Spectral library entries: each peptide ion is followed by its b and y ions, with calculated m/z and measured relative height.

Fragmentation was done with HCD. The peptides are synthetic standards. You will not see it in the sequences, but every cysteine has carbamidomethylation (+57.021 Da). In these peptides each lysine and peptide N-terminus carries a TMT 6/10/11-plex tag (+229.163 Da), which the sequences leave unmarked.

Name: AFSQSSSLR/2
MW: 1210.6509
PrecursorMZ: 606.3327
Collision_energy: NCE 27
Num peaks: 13
175.1190 100 y1
288.2030 10 y2
301.2073 56 b1
448.2757 23 b2
535.3077 11 b3
549.2991 11 y5
663.3663 16 b4
750.3984 9 b5
764.3897 17 y7
837.4304 10 b6
911.4581 25 y8
924.4624 27 b7
1037.5465 20 b8

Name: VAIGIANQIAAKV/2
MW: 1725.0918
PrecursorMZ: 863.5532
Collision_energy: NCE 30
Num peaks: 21
329.2386 43 b1
400.2757 57 b2
475.3441 23 y2
513.3598 54 b3
546.3813 23 y3
570.3813 44 b4
617.4184 30 y4
683.4653 38 b5
699.4375 18 y12 2+
730.5024 21 y5
754.5024 30 b6
805.0137 100 b12 2+
858.5610 12 y6
868.5453 13 b7
972.6039 24 y7
996.6039 17 b8
1043.6411 35 y8
1180.7251 18 b10
1213.7466 45 y10
1326.8307 20 y11
1397.8678 24 y12

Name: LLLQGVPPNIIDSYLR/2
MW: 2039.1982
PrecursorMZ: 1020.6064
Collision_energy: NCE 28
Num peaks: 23
175.1190 5 y1
343.2543 12 b1
456.3383 17 b2
538.2984 28 y4
569.4224 21 b3
594.3246 3 y10 2+
653.3253 2 y5
697.4810 20 b4
754.5024 15 b5
766.4094 2 y6
853.5709 100 b6
879.4935 1 y7
950.6236 2 b7
1090.5891 4 y9
1187.6418 64 y10
1274.8033 1 b10
1286.7103 2 y11
1343.7318 9 y12
1387.8875 1 b11
1471.7904 5 y13
1502.9144 5 b12
1584.8744 2 y14
1697.9585 2 y15

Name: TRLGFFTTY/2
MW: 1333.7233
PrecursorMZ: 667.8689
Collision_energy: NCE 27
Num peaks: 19
182.0812 19 y1
283.1288 33 y2
329.2159 2 b4 2+
331.2179 2 b1
384.1765 6 y3
402.7501 5 b5 2+
476.2843 14 b6 2+
487.3190 5 b2
526.8082 47 b7 2+
531.2449 2 y4
577.3320 100 b8 2+
600.4031 2 b3
657.4245 3 b4
804.4929 7 b5
848.4189 2 y7
951.5613 13 b6
1004.5200 3 y8
1052.6090 18 b7
1153.6567 7 b8

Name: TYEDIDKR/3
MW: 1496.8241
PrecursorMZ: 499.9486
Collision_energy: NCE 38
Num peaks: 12
175.1190 7 y1
266.6920 100 y2 2+
324.2055 2 y3 2+
331.2179 4 b1
380.7476 21 y4 2+
438.2610 3 y5 2+
532.3768 2 y2
584.3140 2 y7 2+
623.3238 4 b3
662.3635 3 b7 2+
738.3508 15 b4
966.4617 8 b6

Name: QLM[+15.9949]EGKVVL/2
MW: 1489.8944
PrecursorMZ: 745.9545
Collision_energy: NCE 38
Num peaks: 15
231.1703 10 y2
330.2387 48 y3
358.2288 100 b1
471.3128 43 b2
567.3437 5 y8 2+
581.3387 16 b6 2+
618.3483 5 b3
630.8729 22 b7 2+
680.4072 17 b8 2+
687.4966 7 y4
744.5181 26 y5
747.3909 5 b4
873.5607 14 y6
1020.5961 3 y7
1133.6802 2 y8

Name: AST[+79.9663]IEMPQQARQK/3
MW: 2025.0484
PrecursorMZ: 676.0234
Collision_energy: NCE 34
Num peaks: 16
301.2073 43 b1
330.7213 3 y3 2+
366.2399 5 y4 2+
376.2757 18 y1
388.2393 15 b2
430.2692 5 y5 2+
504.3343 16 y2
542.8249 50 y7 2+
569.2534 6 b3
608.3451 93 y8 2+
672.8664 42 y9 2+
682.3374 2 b4
729.4084 100 y10 2+
811.3800 18 b5
942.4205 10 b6
1084.6425 5 y7

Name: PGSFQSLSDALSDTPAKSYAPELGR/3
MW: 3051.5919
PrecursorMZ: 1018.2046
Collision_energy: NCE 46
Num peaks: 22
175.1190 42 y1
232.1404 16 y2
345.2245 54 y3
384.2444 34 b2
471.2765 78 b3
571.3198 74 y5
618.3448 75 b4
642.3569 46 y6
709.4037 19 y11 2+
746.4034 97 b5
759.9275 14 y12 2+
805.4203 56 y7
833.4355 100 b6
892.4523 45 y8
946.5195 27 b7
1148.5785 79 b9
1219.6156 22 b10
1320.7473 15 y10
1332.6997 10 b11
1417.8000 37 y11
1518.8478 19 y12
1720.9067 6 y14